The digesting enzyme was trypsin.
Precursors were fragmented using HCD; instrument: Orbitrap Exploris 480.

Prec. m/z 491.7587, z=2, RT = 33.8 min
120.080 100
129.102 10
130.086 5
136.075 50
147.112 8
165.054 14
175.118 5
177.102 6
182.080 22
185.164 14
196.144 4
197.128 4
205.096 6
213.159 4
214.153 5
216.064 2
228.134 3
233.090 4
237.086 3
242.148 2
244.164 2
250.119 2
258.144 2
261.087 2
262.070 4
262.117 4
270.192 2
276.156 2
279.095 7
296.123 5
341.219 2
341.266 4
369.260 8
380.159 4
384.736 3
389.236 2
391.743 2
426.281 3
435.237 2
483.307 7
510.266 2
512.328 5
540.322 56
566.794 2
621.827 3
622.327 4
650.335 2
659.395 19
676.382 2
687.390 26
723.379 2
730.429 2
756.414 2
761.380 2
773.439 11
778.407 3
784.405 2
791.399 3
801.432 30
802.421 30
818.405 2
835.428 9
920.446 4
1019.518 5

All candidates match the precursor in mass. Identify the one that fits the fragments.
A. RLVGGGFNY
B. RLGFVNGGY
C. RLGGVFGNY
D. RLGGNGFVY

Option A.

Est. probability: 0.99
Explained peaks: [(120.08, "immonium F"), (540.32, "b6"), (136.08, "immonium Y"), (801.43, "b8"), (687.39, "b7"), (182.08, "y1"), (659.40, "a7"), (185.16, "internal-LV-CO"), (773.44, "a8"), (369.26, "b3"), (483.31, "b5"), (279.10, "y2-NH3"), (177.10, "internal-GF-CO"), (205.10, "internal-GF"), (296.12, "y2"), (512.33, "a6"), (262.12, "internal-FN"), (213.16, "internal-LV"), (341.27, "a3"), (426.28, "b4"), (784.41, "b8-NH3"), (270.19, "b2")]